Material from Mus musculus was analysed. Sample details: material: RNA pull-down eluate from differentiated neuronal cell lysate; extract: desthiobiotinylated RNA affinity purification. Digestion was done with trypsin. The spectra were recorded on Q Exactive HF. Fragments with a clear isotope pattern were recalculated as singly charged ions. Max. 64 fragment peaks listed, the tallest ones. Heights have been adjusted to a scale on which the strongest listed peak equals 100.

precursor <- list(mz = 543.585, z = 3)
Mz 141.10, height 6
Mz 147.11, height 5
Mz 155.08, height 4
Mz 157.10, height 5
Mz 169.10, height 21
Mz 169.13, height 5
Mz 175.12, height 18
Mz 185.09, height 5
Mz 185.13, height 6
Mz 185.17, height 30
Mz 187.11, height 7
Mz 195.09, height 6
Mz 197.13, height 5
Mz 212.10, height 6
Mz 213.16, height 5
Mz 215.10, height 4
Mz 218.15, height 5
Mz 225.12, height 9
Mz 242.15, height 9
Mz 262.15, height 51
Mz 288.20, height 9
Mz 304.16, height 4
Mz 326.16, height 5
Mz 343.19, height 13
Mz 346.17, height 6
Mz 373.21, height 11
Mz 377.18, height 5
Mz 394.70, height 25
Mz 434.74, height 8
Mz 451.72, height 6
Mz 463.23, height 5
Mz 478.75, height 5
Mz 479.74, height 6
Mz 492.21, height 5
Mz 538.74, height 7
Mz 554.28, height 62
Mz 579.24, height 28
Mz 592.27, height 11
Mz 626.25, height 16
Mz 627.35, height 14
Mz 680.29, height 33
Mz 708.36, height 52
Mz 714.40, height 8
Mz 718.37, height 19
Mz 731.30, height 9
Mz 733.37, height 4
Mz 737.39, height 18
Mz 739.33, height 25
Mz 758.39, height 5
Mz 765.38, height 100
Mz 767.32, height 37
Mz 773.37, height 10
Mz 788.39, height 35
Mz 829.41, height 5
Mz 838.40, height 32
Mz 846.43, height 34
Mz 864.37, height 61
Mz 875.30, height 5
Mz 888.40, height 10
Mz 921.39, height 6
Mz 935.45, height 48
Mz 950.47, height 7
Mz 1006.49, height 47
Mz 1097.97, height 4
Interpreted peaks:
175.12,y1
262.15,y2
377.18,y3
492.21,y4
579.24,y5
680.29,y6
767.32,y7
864.37,y8
921.39,y9
343.19,b2
554.28,b4
708.36,b6
765.38,b7
326.16,b2-NH3
346.17,b6-NH3²⁺
737.39,a7
155.08,internal PG
157.10,internal PS-CO
185.09,internal PS
212.10,internal PN
Top candidate: WRPNPGGPSTSDDSR
Chance of being right: 99%
Modified residues: none
Elemental formula: C67H101N23O25
Calculated monoisotopic mass: 1627.7339 Da
Intensity explained: 48%
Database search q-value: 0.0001
Species: Mus musculus